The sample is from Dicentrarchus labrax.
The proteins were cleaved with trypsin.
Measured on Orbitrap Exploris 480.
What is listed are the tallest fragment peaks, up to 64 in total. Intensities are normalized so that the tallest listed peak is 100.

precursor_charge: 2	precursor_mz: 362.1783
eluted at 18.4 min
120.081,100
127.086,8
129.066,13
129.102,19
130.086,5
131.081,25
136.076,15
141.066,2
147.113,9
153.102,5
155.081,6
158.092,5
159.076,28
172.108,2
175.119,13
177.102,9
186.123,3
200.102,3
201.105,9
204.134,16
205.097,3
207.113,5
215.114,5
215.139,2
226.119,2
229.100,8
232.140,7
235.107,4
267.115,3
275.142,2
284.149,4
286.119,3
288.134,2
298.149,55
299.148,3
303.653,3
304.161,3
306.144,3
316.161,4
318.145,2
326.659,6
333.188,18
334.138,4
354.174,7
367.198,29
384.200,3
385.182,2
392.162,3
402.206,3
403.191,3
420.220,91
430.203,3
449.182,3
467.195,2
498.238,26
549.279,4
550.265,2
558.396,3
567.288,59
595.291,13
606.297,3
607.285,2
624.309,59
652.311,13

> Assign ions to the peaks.
147.113 = y1, 204.134 = y2, 367.198 = y3, 498.238 = y4, 595.291 = y5, 298.149 = y5++, 652.311 = y6, 326.659 = y6++, 129.066 = b2, 226.119 = b3, 129.102 = y1-H2O, 130.086 = y1-NH3, 186.123 = y2-H2O, 318.145 = y6-NH3++, 392.162 = int. PMY, 449.182 = int. GPMY, 136.076 = Y immonium

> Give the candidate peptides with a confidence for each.
AGPMYGK
P(correct): 99%
Also possible: none close